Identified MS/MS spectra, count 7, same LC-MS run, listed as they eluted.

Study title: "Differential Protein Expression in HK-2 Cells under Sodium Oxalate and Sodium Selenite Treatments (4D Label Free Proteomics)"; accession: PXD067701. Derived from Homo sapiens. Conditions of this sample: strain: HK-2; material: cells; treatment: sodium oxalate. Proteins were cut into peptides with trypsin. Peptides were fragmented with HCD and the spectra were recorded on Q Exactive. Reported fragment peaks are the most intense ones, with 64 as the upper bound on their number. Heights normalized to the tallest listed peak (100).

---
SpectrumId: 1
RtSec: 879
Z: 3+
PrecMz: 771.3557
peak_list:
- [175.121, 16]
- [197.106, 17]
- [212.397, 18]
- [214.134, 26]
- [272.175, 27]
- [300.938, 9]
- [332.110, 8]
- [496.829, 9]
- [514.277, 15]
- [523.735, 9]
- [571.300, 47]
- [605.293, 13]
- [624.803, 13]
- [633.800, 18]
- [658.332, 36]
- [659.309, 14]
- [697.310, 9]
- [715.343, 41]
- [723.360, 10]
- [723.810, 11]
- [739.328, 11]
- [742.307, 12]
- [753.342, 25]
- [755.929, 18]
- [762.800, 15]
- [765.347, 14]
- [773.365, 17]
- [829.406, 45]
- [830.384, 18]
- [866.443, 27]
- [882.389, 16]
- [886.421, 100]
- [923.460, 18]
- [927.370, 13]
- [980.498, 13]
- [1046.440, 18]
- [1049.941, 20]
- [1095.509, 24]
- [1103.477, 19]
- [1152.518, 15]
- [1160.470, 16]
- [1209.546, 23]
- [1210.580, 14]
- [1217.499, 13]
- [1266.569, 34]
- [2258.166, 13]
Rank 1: GRPPSGGSGLGGDGGGC(+57.02)GGGGSGGGGAPR (0.99)
Chemical formula: C88H142N36O36S
Calculated mass: 2311.0108 Da
Protein match: Methyl-CpG-binding domain protein 2 (MBD2, Q9UBB5)
Residues: 95-123
Order not shown by the fragments: G1-R2, P3-L10, G24-A27
Peak assignments: 175.121: y1+, 197.106: b2-NH3+, 214.134: b2+, 272.175: y2+, 514.277: y6+, 523.735: y13++, 571.300: y7+, 605.293: b15++, 624.803: b16-H2O++, 633.800: b16++, 658.332: y8+, 715.343: y9+, 723.810: y19++, 742.307: b18++, 765.347: p-H2O+++, 829.406: y11+, 866.443: b10+, 886.421: y12+, 923.460: b11+, 980.498: b12+, 1046.440: y13+, 1049.941: y27++, 1095.509: b13+, 1103.477: y14+, 1152.518: b14+, 1160.470: y15+, 1209.546: b15+, 1217.499: y16+, 1266.569: b16+

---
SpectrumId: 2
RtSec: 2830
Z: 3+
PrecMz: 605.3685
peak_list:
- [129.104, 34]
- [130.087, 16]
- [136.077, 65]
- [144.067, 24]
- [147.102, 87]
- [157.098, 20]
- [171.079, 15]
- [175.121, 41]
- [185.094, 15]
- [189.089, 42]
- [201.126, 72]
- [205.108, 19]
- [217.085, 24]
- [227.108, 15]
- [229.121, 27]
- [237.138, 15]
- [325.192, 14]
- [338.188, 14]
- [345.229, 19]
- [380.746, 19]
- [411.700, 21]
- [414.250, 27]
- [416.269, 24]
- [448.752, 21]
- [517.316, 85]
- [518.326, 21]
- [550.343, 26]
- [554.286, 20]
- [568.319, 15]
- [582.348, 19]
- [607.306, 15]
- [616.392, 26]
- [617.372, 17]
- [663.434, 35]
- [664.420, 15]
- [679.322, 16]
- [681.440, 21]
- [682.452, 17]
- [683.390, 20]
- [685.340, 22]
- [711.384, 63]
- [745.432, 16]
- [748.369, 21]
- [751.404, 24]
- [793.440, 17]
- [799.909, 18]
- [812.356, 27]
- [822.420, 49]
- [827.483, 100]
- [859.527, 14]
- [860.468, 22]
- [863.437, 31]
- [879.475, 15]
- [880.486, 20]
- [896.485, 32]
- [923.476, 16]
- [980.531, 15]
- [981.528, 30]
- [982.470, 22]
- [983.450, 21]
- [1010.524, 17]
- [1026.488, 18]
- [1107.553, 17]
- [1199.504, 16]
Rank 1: ISHLVLPVQPENALKR (0.90)
Chemical formula: C82H140N24O22
Calculated mass: 1813.0574 Da
Protein match: Torsin-1A-interacting protein 1 (TOR1AIP1, Q5JTV8)
Residues: 564-579
Order not shown by the fragments: I1-S2, L4-V5, V8-Q9, P10-K15
Peak assignments: 175.121: y1+, 201.126: b2+, 338.188: b3+, 380.746: b7++, 414.250: y7++, 550.343: b5+, 663.434: b6+, 827.483: y7+

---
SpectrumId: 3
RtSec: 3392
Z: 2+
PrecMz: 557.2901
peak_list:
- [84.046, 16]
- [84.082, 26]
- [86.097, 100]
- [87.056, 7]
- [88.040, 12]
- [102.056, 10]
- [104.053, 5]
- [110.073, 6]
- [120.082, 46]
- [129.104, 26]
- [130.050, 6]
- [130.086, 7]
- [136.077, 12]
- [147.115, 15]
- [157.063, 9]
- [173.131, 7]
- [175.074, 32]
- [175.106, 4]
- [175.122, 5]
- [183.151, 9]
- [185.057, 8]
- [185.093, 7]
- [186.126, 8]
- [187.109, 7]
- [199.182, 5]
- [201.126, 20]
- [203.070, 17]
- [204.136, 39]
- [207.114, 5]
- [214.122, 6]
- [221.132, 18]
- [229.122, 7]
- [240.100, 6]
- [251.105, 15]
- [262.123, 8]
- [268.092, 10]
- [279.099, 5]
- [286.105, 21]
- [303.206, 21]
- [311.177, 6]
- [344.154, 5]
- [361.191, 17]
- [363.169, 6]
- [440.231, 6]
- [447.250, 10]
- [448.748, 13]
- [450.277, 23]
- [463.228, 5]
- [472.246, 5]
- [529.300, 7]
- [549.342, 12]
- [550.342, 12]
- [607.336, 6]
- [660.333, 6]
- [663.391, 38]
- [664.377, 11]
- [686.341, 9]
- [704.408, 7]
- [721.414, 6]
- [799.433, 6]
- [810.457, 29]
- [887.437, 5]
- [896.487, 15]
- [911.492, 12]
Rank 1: DSTFNVFVGK (0.99)
Chemical formula: C51H76N12O16
Calculated mass: 1112.5502 Da
Protein match: Peptidyl-prolyl cis-trans isomerase FKBP9 (FKBP9, O95302)
Residues: 78-87
Order not shown by the fragments: D1-S2
Peak assignments: 84.082: immonium K-NH3, 87.056: immonium N, 88.040: a1+, 120.082: immonium F, 129.104: y1-H2O+, 130.086: y1-NH3+, 147.115: y1+, 175.074: a2+, 185.057: b2-H2O+, 186.126: y2-H2O+, 187.109: y2-NH3+, 203.070: b2+, 204.136: y2+, 214.122: int NV, 262.123: int FN, 286.105: b3-H2O+, 303.206: y3+, 361.191: int FNV, 363.169: int TFN, 447.250: y8-H2O++, 450.277: y4+, 549.342: y5+, 663.391: y6+, 810.457: y7+, 911.492: y8+

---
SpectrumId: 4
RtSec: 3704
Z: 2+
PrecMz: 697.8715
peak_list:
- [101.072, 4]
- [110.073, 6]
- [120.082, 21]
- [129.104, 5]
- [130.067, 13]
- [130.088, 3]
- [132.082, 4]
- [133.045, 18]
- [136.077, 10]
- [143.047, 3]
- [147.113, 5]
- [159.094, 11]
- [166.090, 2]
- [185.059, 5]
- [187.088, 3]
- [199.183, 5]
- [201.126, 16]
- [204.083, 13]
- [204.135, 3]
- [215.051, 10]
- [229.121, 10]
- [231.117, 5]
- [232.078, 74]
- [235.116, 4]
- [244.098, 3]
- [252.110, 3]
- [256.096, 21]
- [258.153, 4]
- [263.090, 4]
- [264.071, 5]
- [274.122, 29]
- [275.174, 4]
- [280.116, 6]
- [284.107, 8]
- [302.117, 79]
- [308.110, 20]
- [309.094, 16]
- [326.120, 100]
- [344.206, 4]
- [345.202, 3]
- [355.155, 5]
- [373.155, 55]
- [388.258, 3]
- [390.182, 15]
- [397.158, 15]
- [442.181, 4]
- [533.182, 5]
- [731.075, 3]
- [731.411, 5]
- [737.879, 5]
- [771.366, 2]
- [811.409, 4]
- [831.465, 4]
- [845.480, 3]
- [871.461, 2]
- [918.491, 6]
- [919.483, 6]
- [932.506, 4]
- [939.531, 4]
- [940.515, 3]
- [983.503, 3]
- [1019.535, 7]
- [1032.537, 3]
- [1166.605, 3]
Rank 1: LDFM(+15.99)GWLGAIQK (0.85); LDFMGW(+15.99)LGAIQK (0.05)
Positional isomers that this scan does not fully resolve.
Chemical formula: C65H99N15O17S
Calculated mass: 1393.7064 Da
Protein match: Arf-GAP with Rho-GAP domain, ANK repeat and PH domain-containing protein 1 (ARAP1, Q96P48)
Residues: 940-951
Order not shown by the fragments: L1-D2, M4-A9
Peak assignments (first sequence): 101.072: immonium Q, 120.082: immonium F, 129.104: y1-H2O+, 130.088: y1-NH3+, 147.113: y1+, 159.094: immonium W, 201.126: a2+, 229.121: b2+, 275.174: y2+, 388.258: y3+, 1019.535: y9+, 1166.605: y10+

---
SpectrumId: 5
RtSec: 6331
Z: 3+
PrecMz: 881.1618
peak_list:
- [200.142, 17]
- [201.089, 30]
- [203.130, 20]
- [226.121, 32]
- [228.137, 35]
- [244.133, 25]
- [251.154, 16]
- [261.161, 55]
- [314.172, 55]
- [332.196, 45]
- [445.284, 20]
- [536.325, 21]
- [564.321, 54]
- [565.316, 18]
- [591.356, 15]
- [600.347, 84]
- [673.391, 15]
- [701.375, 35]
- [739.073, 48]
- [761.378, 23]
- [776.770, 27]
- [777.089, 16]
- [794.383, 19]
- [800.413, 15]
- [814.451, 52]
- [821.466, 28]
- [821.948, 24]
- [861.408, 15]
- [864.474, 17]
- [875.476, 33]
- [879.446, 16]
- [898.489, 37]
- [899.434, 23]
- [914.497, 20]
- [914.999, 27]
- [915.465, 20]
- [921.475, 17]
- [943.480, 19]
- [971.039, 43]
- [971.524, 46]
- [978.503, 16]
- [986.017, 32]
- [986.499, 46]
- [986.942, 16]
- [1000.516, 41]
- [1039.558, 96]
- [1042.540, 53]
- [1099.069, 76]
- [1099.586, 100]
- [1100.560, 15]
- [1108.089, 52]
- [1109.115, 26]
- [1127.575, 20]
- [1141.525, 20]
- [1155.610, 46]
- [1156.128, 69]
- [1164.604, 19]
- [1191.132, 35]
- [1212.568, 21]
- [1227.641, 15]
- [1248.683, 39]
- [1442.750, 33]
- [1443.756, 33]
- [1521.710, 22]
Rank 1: AEIIHHLADLLTDQRDEILLANK (0.99)
Chemical formula: C116H193N33O37
Calculated mass: 2640.4235 Da
Protein match: Delta-1-pyrroline-5-carboxylate synthase (ALDH18A1, P54886)
Residues: 386-408
Order not shown by the fragments: A1-E2, A8-D9, L10-D13, Q14-D16, N22-K23
Peak assignments: 201.089: b2+, 244.133: y2-NH3+, 261.161: y2+, 314.172: b3+, 332.196: y3+, 445.284: y4+, 536.325: a5+, 564.321: b5+, 600.347: y10++, 701.375: b6+, 814.451: b7+, 821.466: y14++, 875.476: p-NH3+++, 898.489: y8-NH3+, 914.497: y16++, 914.999: y16++ M+1, 921.475: b16++, 971.039: y17++, 986.017: b17++, 1000.516: b9+, 1039.558: y18++, 1042.540: b18++, 1099.069: b19++, 1099.586: y19-NH3++, 1108.089: y19++, 1155.610: b20++, 1156.128: y20-NH3++, 1191.132: b21++, 1442.750: b13+, 1443.756: b13+ M+1

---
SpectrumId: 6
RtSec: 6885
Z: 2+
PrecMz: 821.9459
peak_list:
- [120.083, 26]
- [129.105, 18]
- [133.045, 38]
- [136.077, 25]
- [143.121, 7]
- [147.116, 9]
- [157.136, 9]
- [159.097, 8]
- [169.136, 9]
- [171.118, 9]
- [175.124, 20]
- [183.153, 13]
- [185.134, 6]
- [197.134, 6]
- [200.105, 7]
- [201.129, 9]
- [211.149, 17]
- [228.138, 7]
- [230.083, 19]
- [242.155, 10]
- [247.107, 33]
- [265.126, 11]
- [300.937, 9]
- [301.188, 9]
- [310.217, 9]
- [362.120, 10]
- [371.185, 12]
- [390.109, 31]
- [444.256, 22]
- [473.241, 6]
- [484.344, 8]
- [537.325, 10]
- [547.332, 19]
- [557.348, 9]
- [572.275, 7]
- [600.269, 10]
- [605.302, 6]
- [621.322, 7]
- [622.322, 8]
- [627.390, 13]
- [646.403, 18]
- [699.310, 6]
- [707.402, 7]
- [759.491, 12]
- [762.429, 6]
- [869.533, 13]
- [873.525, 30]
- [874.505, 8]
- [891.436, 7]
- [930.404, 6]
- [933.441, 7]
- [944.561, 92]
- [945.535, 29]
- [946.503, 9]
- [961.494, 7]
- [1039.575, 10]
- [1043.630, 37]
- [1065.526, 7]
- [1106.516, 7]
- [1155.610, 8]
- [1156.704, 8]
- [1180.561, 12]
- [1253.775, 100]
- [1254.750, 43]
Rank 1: DNC(+57.02)PLVANLVTASLR (0.90)
Chemical formula: C69H119N21O23S
Calculated mass: 1641.8508 Da
Protein match: DNA polymerase delta catalytic subunit (POLD1, P28340)
Residues: 835-849
Order not shown by the fragments: D1-N2, T11-L14
Peak assignments: 133.045: immonium C(cam), 175.124: y1+, 230.083: b2+, 310.217: int PLV, 362.120: a3+, 390.109: b3+, 547.332: y5+, 627.390: y12++, 646.403: y6+, 699.310: b6+, 707.402: y13++, 759.491: y7+, 873.525: y8+, 944.561: y9+, 1043.630: y10+, 1156.704: y11+, 1180.561: b11-NH3+, 1253.775: y12+

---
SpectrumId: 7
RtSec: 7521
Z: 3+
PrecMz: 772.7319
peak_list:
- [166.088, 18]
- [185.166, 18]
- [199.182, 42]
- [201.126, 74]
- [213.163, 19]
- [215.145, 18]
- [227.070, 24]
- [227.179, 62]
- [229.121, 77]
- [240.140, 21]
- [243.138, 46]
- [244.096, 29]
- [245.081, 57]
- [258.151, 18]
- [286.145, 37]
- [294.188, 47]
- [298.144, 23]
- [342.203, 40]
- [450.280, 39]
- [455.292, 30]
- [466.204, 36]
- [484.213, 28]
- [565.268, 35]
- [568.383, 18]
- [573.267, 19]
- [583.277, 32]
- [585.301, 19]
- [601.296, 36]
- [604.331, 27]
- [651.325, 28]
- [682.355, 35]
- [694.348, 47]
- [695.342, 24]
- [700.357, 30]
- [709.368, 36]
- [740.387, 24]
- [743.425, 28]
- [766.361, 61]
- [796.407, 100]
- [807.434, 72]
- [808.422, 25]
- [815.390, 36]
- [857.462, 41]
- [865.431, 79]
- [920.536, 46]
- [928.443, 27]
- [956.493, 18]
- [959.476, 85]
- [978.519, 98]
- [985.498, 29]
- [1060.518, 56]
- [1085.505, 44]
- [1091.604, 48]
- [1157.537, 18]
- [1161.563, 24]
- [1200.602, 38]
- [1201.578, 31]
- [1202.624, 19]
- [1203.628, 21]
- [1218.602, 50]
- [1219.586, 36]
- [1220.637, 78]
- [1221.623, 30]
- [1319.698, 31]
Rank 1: EDVGTVVGIDLGTTYSC(+57.02)VGVFK (0.90)
Chemical formula: C102H162N24O35S
Calculated mass: 2315.1355 Da
Protein match: Endoplasmic reticulum chaperone BiP (HSPA5, P11021)
Residues: 25-46
Order not shown by the fragments: E1-D2, V3-V6, G8-D10, C17-V18, G19-V20, F21-K22
Peak assignments: 227.070: b2-H2O+, 245.081: b2+, 286.145: int GID, 294.188: y2+, 342.203: int IDL, 450.280: y4+, 484.213: b5-H2O+, 583.277: b6-H2O+, 601.296: b6+, 682.355: b7-H2O+, 700.357: b7+, 709.368: y6+, 796.407: y7+, 959.476: y8+, 978.519: y19-NH3++, 985.498: b10+, 1060.518: y9+, 1161.563: y10+, 1200.602: y11-H2O+, 1201.578: y11-NH3+, 1218.602: y11+